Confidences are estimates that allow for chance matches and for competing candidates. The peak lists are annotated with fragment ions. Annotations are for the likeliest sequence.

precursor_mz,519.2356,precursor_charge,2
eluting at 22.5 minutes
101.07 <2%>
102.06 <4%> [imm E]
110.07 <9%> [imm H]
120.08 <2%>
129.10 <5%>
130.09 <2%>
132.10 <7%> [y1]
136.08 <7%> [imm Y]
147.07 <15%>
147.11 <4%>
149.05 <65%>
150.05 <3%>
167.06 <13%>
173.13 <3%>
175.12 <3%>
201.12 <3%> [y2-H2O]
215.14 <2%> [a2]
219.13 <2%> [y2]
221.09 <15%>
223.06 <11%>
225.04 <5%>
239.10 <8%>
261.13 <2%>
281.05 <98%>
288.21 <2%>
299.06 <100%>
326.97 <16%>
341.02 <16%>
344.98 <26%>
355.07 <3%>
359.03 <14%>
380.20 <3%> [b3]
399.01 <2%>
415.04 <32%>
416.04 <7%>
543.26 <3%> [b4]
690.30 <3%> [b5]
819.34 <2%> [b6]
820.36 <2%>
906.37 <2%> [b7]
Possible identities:
- IEHYM[Oxidation]ESI: very likely, 90%
Modified residues: oxidation on M5; Explained intensity: 9%; Protein's organism: Saccharomyces cerevisiae; Residues whose order the peaks leave open: I1-H3

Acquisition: The specimen is from Saccharomyces cerevisiae. Sample details: material: mitochondria; genotype: fmp40 deletion; method: Orbitrap Exploris 480, DDA positive mode. The peptides result from digestion with trypsin. Peptides were fragmented with HCD.